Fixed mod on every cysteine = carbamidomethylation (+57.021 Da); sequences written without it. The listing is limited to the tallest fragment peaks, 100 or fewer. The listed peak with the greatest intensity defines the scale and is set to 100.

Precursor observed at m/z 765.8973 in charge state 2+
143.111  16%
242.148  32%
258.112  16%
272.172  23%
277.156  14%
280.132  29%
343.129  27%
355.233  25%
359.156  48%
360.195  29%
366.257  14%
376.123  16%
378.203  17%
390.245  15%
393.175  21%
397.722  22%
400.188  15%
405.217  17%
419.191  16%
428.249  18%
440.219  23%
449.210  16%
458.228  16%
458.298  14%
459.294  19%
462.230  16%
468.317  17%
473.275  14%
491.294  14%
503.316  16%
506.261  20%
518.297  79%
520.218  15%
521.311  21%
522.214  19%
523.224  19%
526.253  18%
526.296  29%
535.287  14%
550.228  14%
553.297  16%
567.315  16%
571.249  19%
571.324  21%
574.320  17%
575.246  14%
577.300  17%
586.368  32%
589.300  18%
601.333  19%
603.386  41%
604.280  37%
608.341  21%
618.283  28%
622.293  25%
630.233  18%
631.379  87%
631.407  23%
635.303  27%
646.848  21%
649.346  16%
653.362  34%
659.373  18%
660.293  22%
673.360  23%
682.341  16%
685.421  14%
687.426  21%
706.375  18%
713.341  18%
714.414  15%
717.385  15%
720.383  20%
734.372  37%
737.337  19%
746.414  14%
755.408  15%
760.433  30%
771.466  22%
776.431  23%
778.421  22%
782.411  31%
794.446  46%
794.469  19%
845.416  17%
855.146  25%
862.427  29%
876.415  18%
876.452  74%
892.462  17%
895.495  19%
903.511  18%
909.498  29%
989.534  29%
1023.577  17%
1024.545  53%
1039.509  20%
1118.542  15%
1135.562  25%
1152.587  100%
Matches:
1. YLLQLYTQEVFN (firm)
Modifications: none; Formula: C73H107N15O21; Mass error: +2.3 ppm; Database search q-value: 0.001; From protein: Glutathione peroxidase (gpx3, A0A8C9X717); Precursor neutral mass: 1529.780 Da; Order not shown by the fragments: Y1-L2, Q8-E9, F11-N12
Fragment ions: b9 (1152.587); b5 (631.379); b4 (518.297); int(TQE) (359.156); b6 (794.446); a5 (603.386); y2 (280.132); int(LYT-H2O) (360.195); y5-H2O (618.283); int(LLQ) (355.233); b9-NH3 (1135.562); b6-H2O (776.431); int(YTQ) (393.175); int(QLYT) (506.261); b7 (895.495); y6 (737.337); int(QLY) (405.217); int(LYT) (378.203); int(LLQL) (468.317); int(TQEV) (458.228); b3 (390.245); b2 (277.156)

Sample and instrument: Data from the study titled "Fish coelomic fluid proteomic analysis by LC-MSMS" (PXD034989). Enzymatic digestion was performed using trypsin. The measurements were made on timsTOF Pro.